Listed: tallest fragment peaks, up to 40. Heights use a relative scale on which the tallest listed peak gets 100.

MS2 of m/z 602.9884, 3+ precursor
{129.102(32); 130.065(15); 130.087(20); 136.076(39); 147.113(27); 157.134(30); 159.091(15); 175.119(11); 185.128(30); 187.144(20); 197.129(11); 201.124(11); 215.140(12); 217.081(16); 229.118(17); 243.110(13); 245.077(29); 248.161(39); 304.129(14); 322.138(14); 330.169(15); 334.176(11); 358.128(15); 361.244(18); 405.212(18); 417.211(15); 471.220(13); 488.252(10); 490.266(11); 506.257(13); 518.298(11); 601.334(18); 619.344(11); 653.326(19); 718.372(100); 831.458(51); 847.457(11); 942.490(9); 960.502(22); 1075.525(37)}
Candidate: LAIGYTLDELDNQITK
How sure: 99%
Runners-up: nothing close
PTMs: none | Chemical formula: C80H131N19O28 | Intensity explained: 85% | Bond coverage: 10 of 15 | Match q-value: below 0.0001 | Precursor neutral mass: 1805.943 Da | Order not fixed by the main ion series: L1-A2, I3-Y5, D11-Q13
What each peak is: 147.113: y1 | 248.161: y2 | 361.244: y3 | 718.372: y6 | 831.458: y7 | 960.502: y8 | 1075.525: y9 | 185.128: b2 | 518.298: b5 | 619.344: b6 | 847.457: b8 | 129.102: y1-H2O | 130.087: y1-NH3 | 942.490: y8-H2O | 601.334: b6-H2O | 157.134: a2 | 187.144: internal TL-CO | 197.129: internal TL-H2O | 201.124: internal LD-CO | 215.140: internal TL | 217.081: internal DE-CO | 229.118: internal LD | 243.110: internal NQ | 245.077: internal DE | 304.129: internal GYT-H2O | 322.138: internal GYT | 330.169: internal TLD | 334.176: internal IGY | 405.212: internal AIGY | 471.220: internal LDNQ | 136.076: imm. Y

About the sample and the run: The sample under study is from Maribacter sp. MAR_2009_72. Experimental condition: strain: MAR_2009_72 (DSM 29384); material: cells; medium: HaHa_100V with 0.3 g/L casamino acids; treatment: galactose; dose: 2 g/L; time: harvest at OD600 0.25. Digestion was done with trypsin. Recorded with HCD fragmentation (instrument: Q Exactive HF).